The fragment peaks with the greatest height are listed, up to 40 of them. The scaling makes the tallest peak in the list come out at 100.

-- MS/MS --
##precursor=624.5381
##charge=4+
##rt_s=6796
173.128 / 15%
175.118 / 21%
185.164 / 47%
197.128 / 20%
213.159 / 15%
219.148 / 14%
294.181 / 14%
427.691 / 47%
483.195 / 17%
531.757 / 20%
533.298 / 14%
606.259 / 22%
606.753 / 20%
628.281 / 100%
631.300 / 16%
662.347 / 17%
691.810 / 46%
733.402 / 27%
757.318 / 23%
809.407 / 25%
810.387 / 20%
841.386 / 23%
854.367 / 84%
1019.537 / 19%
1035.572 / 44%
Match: VFEHLAHNNC(mmts)IGIFPEGGSHDR
ID confidence: 0.90
Mods: methylthio (MMTS) blocking on C10
Molecular formula: C108H159N33O32S2
Theoretical neutral mass: 2494.1270 Da
From protein: Glycerol-3-phosphate O-acyltransferase 1 (SCT1, P32784)
Protein's organism: Saccharomyces cerevisiae
Observed mass: 2494.123 Da
Annotation: 175.118 (y1), 628.281 (y6), 757.318 (y7), 854.367 (y8), 427.691 (y8^2), 531.757 (b9^2), 606.259 (b10^2), 219.148 (a2)

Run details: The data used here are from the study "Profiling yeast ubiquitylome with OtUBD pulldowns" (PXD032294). Material from Saccharomyces cerevisiae was analysed. Sample conditions: material: whole cell lysate, affinity pulldown eluate; medium: YPD; time: mid-exponential phase. For digestion, trypsin was used. Measured on Q Exactive.